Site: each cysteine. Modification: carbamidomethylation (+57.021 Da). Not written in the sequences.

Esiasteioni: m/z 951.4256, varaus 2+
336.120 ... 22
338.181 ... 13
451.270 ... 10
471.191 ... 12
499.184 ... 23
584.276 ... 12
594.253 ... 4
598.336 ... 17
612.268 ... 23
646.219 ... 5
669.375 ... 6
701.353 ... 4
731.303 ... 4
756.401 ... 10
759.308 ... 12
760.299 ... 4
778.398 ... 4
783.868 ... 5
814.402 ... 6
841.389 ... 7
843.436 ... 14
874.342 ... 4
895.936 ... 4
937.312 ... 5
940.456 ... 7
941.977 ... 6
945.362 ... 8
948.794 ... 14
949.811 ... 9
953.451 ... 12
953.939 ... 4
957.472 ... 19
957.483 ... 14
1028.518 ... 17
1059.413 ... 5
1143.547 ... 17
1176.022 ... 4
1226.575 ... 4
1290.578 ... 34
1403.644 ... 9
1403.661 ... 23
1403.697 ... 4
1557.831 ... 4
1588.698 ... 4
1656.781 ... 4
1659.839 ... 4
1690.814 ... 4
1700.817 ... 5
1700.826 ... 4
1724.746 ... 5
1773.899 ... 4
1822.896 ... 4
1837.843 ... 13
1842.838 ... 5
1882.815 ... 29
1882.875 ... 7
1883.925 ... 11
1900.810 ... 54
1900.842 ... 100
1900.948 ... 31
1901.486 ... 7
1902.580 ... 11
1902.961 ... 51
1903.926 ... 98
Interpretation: GYDYIM(ox)DANSSAFIYR
Confidence: 0.99
Not ruled out: none in contention
Backbone bonds with an ion: 13 of 15; Source protein: OmpH family outer membrane protein (D1631_04805, A0A3M7LE65); Location: 136-151; Taxon: Chryseobacterium nematophagum
Peak labels: 1290.578 (y11); 612.268 (b5); 1403.661 (y12); 499.184 (b4); 336.120 (b3); 598.336 (y4); 1028.518 (y9); 1143.547 (y10); 957.483 (y8); 843.436 (y7); 338.181 (y2); 584.276 (a5); 471.191 (a4); 759.308 (b6); 756.401 (y6); 451.270 (y3); 945.362 (b8); 940.456 (y8-NH3); 841.389 (y14²⁺); 669.375 (y5); 1059.413 (b9); 783.868 (y13²⁺); 594.253 (b5-H2O); 874.342 (b7)

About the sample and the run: Source organism: Chryseobacterium nematophagum. Recorded for this sample: material: culture supernatant (secreted proteins); time: overnight culture; extract: TCA precipitation. Enzyme used for proteolysis: trypsin. Measured on timsTOF HT.